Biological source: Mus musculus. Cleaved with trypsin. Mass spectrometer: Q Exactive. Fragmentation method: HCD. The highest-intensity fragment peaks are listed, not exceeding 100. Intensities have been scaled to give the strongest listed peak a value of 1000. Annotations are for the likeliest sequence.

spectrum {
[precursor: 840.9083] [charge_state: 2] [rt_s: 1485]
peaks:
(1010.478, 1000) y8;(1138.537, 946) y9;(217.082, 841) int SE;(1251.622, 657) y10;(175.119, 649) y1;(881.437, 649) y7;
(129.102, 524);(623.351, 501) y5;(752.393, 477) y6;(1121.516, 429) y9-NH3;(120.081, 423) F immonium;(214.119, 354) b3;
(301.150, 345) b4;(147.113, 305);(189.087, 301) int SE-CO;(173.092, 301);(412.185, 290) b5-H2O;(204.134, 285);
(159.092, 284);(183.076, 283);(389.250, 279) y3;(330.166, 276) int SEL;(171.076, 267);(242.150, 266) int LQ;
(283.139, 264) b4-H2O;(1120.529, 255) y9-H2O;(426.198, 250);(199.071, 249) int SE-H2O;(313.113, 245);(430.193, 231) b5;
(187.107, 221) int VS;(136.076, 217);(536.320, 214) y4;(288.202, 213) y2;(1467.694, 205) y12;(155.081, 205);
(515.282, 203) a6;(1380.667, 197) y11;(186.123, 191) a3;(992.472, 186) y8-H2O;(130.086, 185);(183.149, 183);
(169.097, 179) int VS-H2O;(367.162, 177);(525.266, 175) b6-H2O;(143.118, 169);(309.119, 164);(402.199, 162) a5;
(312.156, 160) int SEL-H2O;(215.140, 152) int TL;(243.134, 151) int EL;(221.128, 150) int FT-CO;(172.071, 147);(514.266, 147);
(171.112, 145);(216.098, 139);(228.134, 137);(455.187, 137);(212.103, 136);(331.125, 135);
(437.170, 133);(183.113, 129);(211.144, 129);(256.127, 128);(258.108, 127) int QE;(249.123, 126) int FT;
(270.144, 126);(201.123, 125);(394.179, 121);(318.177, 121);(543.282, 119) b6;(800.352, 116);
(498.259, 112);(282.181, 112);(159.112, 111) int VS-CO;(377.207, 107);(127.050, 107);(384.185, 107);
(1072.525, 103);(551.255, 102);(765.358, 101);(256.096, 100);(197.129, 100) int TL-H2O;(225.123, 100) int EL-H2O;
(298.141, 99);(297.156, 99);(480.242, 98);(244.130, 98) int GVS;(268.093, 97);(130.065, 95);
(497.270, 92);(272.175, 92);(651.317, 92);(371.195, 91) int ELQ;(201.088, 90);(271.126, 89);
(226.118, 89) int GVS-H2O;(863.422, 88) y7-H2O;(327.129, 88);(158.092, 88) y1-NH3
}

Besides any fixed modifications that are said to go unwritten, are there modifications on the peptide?
The answer is no.

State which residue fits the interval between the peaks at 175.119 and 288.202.
Observed difference: 113.083. Matching residue: leucine or isoleucine (L/I). Residue mass: 113.084.

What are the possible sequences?
1. GGVSELQEEESFTLR | 0.99